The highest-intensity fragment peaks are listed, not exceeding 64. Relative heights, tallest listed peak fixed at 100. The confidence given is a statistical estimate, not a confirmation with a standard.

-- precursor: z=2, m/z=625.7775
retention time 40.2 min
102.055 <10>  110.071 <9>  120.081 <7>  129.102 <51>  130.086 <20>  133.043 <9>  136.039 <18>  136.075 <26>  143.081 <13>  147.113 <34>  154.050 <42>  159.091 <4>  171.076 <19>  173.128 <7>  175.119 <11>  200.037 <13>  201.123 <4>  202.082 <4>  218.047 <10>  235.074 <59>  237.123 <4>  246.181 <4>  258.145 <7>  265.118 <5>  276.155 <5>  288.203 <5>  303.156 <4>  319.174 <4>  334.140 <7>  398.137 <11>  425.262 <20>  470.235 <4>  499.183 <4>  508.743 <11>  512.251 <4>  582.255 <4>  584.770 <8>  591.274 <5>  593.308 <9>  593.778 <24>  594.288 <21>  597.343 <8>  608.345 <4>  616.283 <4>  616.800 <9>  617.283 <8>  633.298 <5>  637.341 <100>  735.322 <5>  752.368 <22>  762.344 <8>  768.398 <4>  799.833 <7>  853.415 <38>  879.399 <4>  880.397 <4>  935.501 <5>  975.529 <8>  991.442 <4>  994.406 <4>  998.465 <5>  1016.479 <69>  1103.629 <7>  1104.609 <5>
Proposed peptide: SM(+15.99)YTDPDHLR
ID confidence: 99%
Elemental formula: C52H79N15O19S; Precursor error: +0.6 ppm; Intensity explained: 52%; Cleavages seen: 8 of 9; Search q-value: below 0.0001; From protein: Tryptophan--tRNA ligase (trpS2, A0A6N2XF02); Species: Bacteroides intestinalis; Residues the ladder does not order: P6-D7
Ion assignments: 175.119 (y1+), 288.203 (y2+), 425.262 (y3+), 637.341 (y5+), 319.174 (y5++), 752.368 (y6+), 853.415 (y7+), 1016.479 (y8+), 508.743 (y8++), 582.255 (y9++), 235.074 (b2+), 398.137 (b3+), 499.183 (b4+), 998.465 (y8-H2O+), 171.076 (b2-CH4SO+), 334.140 (b3-CH4SO+), 593.778 (precursor-CH4SO++), 237.123 (YT-CO internal), 265.118 (YT internal), 110.071 (imm H), 136.075 (imm Y)

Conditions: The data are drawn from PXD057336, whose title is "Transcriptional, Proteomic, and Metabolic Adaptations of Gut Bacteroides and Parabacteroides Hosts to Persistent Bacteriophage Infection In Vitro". Cleavage enzyme: trypsin. Instrument: Orbitrap Exploris 480, HCD.